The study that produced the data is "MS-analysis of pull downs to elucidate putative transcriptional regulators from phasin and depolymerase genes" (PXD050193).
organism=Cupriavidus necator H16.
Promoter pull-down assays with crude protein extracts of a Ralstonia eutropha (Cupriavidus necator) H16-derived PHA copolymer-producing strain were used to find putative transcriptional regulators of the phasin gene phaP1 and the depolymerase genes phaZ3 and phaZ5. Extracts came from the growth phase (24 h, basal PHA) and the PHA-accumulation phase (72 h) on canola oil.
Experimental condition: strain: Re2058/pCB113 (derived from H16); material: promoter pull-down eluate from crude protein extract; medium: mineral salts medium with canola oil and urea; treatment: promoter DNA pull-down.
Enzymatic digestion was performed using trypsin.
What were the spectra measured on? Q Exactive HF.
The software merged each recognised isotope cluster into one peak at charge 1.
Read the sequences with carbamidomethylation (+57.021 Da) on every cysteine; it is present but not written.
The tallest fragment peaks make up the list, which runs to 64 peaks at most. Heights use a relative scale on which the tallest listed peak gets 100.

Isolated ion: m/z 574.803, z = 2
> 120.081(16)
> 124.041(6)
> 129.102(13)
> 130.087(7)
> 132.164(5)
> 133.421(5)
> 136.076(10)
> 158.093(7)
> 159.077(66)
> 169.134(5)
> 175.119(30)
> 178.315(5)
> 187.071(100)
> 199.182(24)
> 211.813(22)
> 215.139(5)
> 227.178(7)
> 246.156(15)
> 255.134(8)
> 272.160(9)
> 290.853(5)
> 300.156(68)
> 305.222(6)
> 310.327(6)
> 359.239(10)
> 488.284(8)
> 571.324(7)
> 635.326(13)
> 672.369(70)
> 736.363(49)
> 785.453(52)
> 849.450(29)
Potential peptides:
1. DALLTM[Oxidation]ELAR	firm, 99%
Calculated mass: 1147.5907 Da
Share of listed intensity explained: 76%
Protein: Transcription termination/antitermination protein NusA (nusA, Q0K9B8)
Observed mass: 1147.591 Da
Order not shown by the fragments: D1-A2, T5-M6
Fragment ions:
> 120.081(16) [unknown]
> 124.041(6) [unknown]
> 129.102(13) [unknown]
> 130.087(7) [unknown]
> 132.164(5) [unknown]
> 133.421(5) [unknown]
> 136.076(10) [unknown]
> 158.093(7) [y1-NH3]
> 159.077(66) [a2]
> 169.134(5) [unknown]
> 175.119(30) [y1]
> 178.315(5) [unknown]
> 187.071(100) [b2]
> 199.182(24) [unknown]
> 211.813(22) [unknown]
> 215.139(5) [LT internal]
> 227.178(7) [unknown]
> 246.156(15) [y2]
> 255.134(8) [unknown]
> 272.160(9) [a3]
> 290.853(5) [unknown]
> 300.156(68) [b3]
> 305.222(6) [unknown]
> 310.327(6) [unknown]
> 359.239(10) [y3]
> 488.284(8) [y4]
> 571.324(7) [y5-CH4SO]
> 635.326(13) [unknown]
> 672.369(70) [y6-CH4SO]
> 736.363(49) [y6]
> 785.453(52) [y7-CH4SO]
> 849.450(29) [y7]